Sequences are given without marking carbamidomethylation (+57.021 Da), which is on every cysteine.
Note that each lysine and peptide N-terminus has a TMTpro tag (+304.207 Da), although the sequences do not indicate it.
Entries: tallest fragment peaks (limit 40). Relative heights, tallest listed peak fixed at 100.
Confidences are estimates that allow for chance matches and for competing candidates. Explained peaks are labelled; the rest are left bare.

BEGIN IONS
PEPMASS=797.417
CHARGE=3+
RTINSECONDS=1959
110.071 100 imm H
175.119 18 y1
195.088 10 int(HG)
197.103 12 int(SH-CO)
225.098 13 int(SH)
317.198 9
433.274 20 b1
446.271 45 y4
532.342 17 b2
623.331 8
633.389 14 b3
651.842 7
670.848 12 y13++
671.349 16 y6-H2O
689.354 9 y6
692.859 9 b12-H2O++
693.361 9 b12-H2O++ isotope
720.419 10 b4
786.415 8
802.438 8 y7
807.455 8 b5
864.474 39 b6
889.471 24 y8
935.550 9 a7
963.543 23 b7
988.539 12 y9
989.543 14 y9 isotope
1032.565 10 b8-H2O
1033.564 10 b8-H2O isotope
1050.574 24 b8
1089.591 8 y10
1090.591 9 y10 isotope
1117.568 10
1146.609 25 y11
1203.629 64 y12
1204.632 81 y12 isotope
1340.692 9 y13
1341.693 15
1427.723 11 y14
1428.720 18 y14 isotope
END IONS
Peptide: QVTSSGVSHGGTVSLQDAVTR
Confidence in the match: 90%
Mods: only the fixed ones | Chemical formula: C93[13C]7H169N29[15N]2O36 | Intensity explained: 93% | Bond coverage: 17 of 20 | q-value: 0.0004 | Organism: Homo sapiens | Neutral mass: 2389.229 Da | Residues the ladder does not order: Q16-D17, A18-T20

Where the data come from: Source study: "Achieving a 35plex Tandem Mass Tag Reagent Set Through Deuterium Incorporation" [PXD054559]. Sample species: Homo sapiens. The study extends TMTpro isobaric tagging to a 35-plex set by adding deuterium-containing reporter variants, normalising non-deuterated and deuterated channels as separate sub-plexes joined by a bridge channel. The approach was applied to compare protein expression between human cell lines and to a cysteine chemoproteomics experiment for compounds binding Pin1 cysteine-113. Sample details: material: cells. The proteins had been digested by trypsin. Ions fragmented via HCD.